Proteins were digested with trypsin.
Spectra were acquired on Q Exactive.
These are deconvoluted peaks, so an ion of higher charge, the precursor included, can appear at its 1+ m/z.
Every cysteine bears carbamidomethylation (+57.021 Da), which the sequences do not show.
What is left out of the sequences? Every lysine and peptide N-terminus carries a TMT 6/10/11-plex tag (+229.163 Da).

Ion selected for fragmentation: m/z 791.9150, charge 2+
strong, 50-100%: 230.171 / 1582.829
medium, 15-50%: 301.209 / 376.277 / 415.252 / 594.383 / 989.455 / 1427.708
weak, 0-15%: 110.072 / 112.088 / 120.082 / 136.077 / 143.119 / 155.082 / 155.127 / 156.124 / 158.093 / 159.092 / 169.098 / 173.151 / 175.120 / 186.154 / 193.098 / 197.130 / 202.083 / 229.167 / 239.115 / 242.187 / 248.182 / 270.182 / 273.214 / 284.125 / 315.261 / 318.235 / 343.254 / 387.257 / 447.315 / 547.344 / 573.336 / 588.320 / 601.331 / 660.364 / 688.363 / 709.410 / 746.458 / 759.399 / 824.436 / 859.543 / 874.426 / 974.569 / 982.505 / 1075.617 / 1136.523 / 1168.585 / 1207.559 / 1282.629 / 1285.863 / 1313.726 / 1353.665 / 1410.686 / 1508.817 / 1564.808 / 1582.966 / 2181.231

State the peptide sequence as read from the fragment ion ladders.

The precursor's neutral mass is 1581.815 Da, given m/z 791.9150 and charge 2+.

y ladder as read from the C-terminus, with water plus a proton (19.018) as the base:
y1 376.277: +357.259 = K(+229.16)
y2 447.315: +71.038 = A
y3 594.383: +147.068 = F
y4 709.410: +115.027 = D
y5 824.436: +115.026 = D
y7 982.505: +158.069 = a gap that may be A + S, or G + T (this step gives no order)
y8 1168.585: +186.080 = W
y9 1282.629: +114.044 = N
Delta (MH+ - last y): 300.19 = A with the terminal +229.16

b-ion series, N-terminus onward, starting at 1.007 (a proton):
b1 301.209: +300.202 = A with the terminal +229.16
b2 415.252: +114.043 = N
b3 601.331: +186.079 = W
b4 688.363: +87.032 = S
b5 759.399: +71.036 = A
b6 874.426: +115.027 = D
b7 989.455: +115.029 = D
b8 1136.523: +147.068 = F
b9 1207.559: +71.036 = A
Gap between the last b ion and the whole peptide (MH+, less water): 357.25 = K(+229.16)

Assigned peptide ANWSADDFAK, theoretical mass 1581.819 Da.

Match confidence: confident
Peak assignments: immonium F 120.082, immonium W 159.092, tag ion 230.171, a1 273.214, b1 301.209, y1 376.277, a2 387.257, b2 415.252, y2 447.315, a3 573.336, y3 594.383, b3 601.331, a4 660.364, b4 688.363, y4 709.410, b5 759.399, y5 824.436, b6 874.426, y7 982.505, b7 989.455, b8 1136.523, y8 1168.585, b9 1207.559, y9 1282.629, precursor 1582.829